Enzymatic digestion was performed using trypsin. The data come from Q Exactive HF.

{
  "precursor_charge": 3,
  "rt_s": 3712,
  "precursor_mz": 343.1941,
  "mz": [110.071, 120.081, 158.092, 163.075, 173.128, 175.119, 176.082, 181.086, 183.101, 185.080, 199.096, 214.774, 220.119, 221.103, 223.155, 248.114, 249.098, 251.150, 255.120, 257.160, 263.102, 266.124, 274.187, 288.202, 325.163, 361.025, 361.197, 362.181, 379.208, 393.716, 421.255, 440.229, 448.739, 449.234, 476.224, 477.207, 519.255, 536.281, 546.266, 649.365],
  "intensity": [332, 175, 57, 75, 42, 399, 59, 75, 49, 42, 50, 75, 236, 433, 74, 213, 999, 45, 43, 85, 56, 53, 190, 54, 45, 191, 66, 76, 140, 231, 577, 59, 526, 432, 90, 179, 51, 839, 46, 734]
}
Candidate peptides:
1) LQHIDFVR | near certain
Elemental formula: C47H74N14O12
Calculated mass: 1026.5611 Da
Mass error: -0.6 ppm
Intensity explained: 63%
Bonds covered: 6 of 7
Neutral mass: 1026.560 Da
Identified fragments:
110.071 imm. H
120.081 imm. F
158.092 y1-NH3
175.119 y1
223.155 internal HI-CO
251.150 internal HI
257.160 y2-NH3
263.102 internal DF
266.124 internal QH
274.187 y2
361.197 b3-H2O
362.181 b3-NH3
379.208 b3
393.716 y6 2+
421.255 y3
448.739 y7-H2O 2+
449.234 y7-NH3 2+
519.255 y4-NH3
536.281 y4
649.365 y5